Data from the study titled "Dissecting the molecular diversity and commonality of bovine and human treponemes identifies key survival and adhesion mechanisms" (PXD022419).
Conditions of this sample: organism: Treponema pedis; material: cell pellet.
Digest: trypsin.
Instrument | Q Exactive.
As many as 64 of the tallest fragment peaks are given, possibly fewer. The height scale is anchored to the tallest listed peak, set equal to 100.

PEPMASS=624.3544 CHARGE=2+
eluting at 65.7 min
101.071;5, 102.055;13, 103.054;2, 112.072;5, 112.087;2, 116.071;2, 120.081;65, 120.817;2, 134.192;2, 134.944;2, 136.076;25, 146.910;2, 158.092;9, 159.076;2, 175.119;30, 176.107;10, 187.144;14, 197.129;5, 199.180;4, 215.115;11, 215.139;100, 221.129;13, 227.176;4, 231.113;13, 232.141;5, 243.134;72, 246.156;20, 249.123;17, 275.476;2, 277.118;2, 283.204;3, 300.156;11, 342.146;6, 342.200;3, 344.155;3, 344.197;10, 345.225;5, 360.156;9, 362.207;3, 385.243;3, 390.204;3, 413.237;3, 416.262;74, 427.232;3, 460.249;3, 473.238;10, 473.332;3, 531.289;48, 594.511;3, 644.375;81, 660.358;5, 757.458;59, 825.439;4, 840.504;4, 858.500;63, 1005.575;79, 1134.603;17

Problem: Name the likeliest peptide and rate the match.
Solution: LEFTLIDALGR (confidence 99%)

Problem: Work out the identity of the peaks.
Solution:
| m/z | ion |
|---|---|
| 175.12 | y(1) |
| 232.14 | y(2) |
| 345.23 | y(3) |
| 416.26 | y(4) |
| 531.29 | y(5) |
| 644.38 | y(6) |
| 757.46 | y(7) |
| 858.50 | y(8) |
| 1005.58 | y(9) |
| 243.13 | b(2) |
| 390.20 | b(3) |
| 158.09 | y(1)-NH3 |
| 215.12 | y(2)-NH3 |
| 473.24 | b(4)-H2O |
| 215.14 | a(2) |
| 362.21 | a(3) |
| 199.18 | LI-CO internal |
| 221.13 | FT-CO internal |
| 227.18 | LI internal |
| 231.11 | FT-H2O internal |
| 249.12 | FT internal |
| 277.12 | EF internal |
| 300.16 | IDA internal |
| 413.24 | LIDA internal |
| 102.06 | immonium E |
| 112.09 | immonium R-NH3 |
| 120.08 | immonium F |

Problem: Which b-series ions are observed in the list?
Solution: b2 and b3.

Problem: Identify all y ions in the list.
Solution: y1, y2, y3, y4, y5, y6, y7, y8 and y9.

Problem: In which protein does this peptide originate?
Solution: Threonine--tRNA ligase (thrS, S5ZK57, Treponema pedis), residues 389 to 399.

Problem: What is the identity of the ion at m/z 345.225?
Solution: Peak at m/z 345.225, assigned y(3): the last 3 residues (LGR), charge 1+.